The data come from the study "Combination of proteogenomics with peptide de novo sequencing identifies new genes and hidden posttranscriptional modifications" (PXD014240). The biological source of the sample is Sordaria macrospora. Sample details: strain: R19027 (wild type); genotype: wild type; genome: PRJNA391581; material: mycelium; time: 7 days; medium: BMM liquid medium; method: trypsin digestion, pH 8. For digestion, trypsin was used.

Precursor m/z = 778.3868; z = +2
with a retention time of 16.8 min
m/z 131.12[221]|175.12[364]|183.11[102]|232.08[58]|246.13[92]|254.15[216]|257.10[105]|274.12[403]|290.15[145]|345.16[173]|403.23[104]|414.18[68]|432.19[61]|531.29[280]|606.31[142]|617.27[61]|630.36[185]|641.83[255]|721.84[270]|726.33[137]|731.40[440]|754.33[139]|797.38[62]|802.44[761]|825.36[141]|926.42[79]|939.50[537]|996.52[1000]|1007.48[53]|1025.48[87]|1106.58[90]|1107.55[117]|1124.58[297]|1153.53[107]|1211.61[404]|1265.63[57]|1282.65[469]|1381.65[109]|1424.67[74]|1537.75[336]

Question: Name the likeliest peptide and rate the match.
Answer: LC[Carbamidomethyl]ASQGHATVQIDR - firm, 99%

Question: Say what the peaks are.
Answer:
| m/z | ion |
|---|---|
| 996.52 | y(9) |
| 802.44 | y(7) |
| 939.50 | y(8) |
| 1282.65 | y(12) |
| 731.40 | y(6) |
| 1211.61 | y(11) |
| 274.12 | b(2) |
| 175.12 | y(1) |
| 1124.58 | y(10) |
| 531.29 | y(4) |
| 721.84 | y(13) 2+ |
| 641.83 | y(12) 2+ |
| 630.36 | y(5) |
| 345.16 | b(3) |
| 290.15 | y(2) |
| 606.31 | y(11) 2+ |
| 825.36 | b(8) |
| 754.33 | b(7) |
| 1107.55 | y(10)-NH3 |
| 1381.65 | b(13) |
| 1153.53 | b(11) |
| 403.23 | y(3) |
| 246.13 | a(2) |
| 1106.58 | y(10)-H2O |
| 1025.48 | b(10) |
| 926.42 | b(9) |
| 1424.67 | y(13)-H2O |
| 414.18 | b(4)-H2O |
| 797.38 | a(8) |
| 432.19 | b(4) |
| 617.27 | b(6) |
| 232.08 | int C[Carbamidomethyl]A |
| 1265.63 | y(12)-NH3 |
| 1007.48 | b(10)-H2O |

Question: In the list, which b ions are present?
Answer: b2, b3, b4, b6, b7, b8, b9, b10, b11 and b13.